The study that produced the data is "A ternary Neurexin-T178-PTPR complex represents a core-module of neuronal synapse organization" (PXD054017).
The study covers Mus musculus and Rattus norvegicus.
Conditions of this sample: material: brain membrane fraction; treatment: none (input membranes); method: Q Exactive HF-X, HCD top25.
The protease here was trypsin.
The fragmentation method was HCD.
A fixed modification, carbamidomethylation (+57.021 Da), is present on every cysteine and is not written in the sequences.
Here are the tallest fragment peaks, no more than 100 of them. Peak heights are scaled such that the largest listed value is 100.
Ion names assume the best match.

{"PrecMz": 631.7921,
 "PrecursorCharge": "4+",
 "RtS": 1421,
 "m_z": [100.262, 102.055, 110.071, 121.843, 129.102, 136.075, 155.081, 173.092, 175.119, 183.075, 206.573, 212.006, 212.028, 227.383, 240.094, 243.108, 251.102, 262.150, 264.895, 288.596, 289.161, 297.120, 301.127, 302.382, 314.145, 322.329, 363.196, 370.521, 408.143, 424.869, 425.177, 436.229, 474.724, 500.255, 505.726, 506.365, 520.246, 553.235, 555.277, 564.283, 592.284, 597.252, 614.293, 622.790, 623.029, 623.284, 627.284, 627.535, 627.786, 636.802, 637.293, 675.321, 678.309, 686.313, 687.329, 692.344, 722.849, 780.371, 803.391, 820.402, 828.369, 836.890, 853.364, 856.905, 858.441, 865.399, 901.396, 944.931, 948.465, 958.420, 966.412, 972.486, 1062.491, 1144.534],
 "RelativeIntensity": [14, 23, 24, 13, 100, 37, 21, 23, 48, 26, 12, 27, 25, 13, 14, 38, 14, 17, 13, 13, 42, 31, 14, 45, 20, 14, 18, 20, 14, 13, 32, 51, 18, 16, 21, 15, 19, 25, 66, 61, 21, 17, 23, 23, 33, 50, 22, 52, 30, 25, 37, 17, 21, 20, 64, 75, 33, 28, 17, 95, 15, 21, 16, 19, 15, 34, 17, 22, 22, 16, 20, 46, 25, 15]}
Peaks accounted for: 102.06 E immonium, 110.07 H immonium, 136.08 Y immonium, 173.09 b3++, 175.12 y1+, 243.11 int AGN, 262.15 y2+, 363.20 y3+, 370.52 y10+++, 408.14 int DYE, 424.87 y11+++, 425.18 int GEHT, 500.26 y4+, 520.25 y14+++, 555.28 y10++, 627.28 prec-H2O++++, 627.54 prec-NH3++++, 627.79 y11-H2O++, 636.80 y11++, 637.29 b5+, 678.31 y12-H2O++, 686.31 y6+, 687.33 y12++, 722.85 y13++, 828.37 y15-NH3++, 836.89 y15++, 856.91 y16-NH3++, 865.40 y16++, 966.41 b9+, 972.49 y9+
Best match: KTDYESAGNNATYHGTKGEHTSR
Reliability: very strong, 99%
Mods: none | Precursor mass error: +0.7 ppm | Bond coverage: 15 of 22 | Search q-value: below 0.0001 | Organism: Mus musculus | Residues whose order the peaks leave open: K1-D3, Y4-E5, S6-A7, G15-K17, G18-E19